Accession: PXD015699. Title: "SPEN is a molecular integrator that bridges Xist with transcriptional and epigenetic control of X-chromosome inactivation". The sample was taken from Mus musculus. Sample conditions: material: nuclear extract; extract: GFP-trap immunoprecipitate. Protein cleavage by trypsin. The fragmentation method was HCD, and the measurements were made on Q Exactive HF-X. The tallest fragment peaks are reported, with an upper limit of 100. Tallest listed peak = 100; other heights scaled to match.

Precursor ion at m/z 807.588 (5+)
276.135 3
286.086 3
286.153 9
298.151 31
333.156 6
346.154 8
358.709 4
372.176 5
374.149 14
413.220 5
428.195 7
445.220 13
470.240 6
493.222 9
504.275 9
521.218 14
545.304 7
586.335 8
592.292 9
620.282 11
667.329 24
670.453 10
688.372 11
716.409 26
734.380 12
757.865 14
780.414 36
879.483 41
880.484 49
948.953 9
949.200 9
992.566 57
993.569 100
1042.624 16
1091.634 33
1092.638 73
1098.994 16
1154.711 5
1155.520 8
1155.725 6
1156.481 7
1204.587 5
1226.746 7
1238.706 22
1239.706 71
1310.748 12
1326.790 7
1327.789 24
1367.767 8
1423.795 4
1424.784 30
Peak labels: y6 688.372 | y7²⁺ 413.220 | y10 1204.587 | y12²⁺ 757.865 | b3 372.176 | b17²⁺ 1098.994 | b18²⁺ 1155.520 | y11-H2O²⁺ 667.329
Match: LEEQLDKYEEWADRFEDLPLYFMTFHGQQSIR (confidence 60%); something else (confidence 40%)